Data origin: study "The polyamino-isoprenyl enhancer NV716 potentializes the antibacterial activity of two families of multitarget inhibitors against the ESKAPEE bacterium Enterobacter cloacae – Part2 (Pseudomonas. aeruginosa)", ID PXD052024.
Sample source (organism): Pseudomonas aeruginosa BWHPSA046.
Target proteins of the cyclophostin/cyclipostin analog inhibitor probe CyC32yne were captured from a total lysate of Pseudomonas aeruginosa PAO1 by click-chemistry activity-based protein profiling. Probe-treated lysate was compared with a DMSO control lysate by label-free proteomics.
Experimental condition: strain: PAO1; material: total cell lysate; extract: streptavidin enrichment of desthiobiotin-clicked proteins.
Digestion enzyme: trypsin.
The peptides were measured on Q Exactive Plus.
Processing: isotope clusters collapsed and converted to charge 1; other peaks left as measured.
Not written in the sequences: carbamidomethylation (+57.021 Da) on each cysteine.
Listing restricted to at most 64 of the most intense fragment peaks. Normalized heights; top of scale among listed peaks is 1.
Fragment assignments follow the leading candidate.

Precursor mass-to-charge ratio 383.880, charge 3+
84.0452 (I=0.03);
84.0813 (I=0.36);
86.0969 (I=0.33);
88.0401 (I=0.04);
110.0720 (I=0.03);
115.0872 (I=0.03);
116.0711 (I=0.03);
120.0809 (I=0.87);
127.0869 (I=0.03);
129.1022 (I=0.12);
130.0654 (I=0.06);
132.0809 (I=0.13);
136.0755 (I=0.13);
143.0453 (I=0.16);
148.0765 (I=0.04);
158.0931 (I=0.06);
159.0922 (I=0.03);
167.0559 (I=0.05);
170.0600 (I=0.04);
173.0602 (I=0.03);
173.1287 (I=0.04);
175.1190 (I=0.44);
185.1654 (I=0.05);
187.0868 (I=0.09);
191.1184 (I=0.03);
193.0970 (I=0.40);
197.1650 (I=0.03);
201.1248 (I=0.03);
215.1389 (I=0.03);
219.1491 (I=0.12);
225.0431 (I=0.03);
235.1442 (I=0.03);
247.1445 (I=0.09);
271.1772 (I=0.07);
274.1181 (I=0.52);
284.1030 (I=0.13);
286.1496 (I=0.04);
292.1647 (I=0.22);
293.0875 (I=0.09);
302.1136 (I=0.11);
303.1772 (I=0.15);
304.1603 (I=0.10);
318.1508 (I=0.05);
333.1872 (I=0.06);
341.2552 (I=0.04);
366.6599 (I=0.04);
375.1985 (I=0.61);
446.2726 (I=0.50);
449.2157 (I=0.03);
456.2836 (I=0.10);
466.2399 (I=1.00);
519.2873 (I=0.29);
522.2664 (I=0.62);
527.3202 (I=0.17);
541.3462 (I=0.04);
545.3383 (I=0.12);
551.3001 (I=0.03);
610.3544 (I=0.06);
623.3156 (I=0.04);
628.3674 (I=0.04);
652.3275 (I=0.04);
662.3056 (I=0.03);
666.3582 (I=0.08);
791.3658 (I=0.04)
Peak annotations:
| m/z | ion |
|---|---|
| 175.12 | y1 |
| 304.16 | y2 |
| 375.20 | y3 |
| 522.27 | y4 |
| 623.32 | y5 |
| 341.26 | b3 |
| 456.28 | b4 |
| 527.32 | b5 |
| 628.37 | b6 |
| 158.09 | y1-NH3 |
| 286.15 | y2-H2O |
| 791.37 | y7-H2O |
| 610.35 | b6-H2O |
| 84.05 | E-H2O immonium |
| 84.08 | K-NH3 immonium |
| 86.10 | L/I immonium |
| 88.04 | D immonium |
| 120.08 | F immonium |
Putative IDs:
- KLVDATFAER 0.99
Calculated monoisotopic mass: 1148.6190 Da
Matched intensity: 42%
Bond coverage: 7 of 9
Source protein: Succinylornithine transaminase/acetylornithine aminotransferase (aruC, O30508)
Location: 92-101
Organism: Pseudomonas aeruginosa
Residues whose order the peaks leave open: K1-V3